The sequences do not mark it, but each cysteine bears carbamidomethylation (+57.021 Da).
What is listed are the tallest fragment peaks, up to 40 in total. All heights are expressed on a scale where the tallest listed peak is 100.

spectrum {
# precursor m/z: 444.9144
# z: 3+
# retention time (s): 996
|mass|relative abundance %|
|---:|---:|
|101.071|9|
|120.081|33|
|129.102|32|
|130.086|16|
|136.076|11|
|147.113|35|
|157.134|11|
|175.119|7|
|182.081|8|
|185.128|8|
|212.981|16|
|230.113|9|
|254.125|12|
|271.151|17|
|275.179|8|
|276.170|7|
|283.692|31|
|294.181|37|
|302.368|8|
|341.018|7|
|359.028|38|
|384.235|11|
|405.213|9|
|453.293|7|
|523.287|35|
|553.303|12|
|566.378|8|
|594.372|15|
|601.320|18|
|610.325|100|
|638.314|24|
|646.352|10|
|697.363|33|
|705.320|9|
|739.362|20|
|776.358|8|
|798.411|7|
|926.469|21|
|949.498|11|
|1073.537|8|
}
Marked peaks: {"y1": 147.113, "y2": 294.181, "y4": 523.287, "y5": 638.314, "y6": 739.362, "y8": 949.498, "y9++": 553.303, "y10++": 610.325, "b3": 384.235, "b5": 594.372, "y1-H2O": 129.102, "y1-NH3": 130.086, "y2-H2O": 276.170, "y3-NH3": 405.213, "y10-H2O++": 601.320, "a5": 566.378, "int. TQ": 230.113, "int. NR": 271.151, "Q immonium": 101.071, "F immonium": 120.081}
Leading candidate: INRPLTDTQFK [confident]
Mods: none; Molecular formula: C59H97N17O18; Theoretical neutral mass: 1331.7197 Da; Intensity explained: 63%; Cleavages seen: 8 of 10; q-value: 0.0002; Observed mass: 1331.721 Da; Specificity: one end was not made by the enzyme; Residues the ladder does not order: P4-L5, T8-Q9

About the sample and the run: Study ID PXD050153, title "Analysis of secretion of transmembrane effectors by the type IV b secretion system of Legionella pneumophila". Biological source: Legionella pneumophila. The proteins underwent trypsin digestion. MS instrument: Q Exactive | fragmentation: HCD.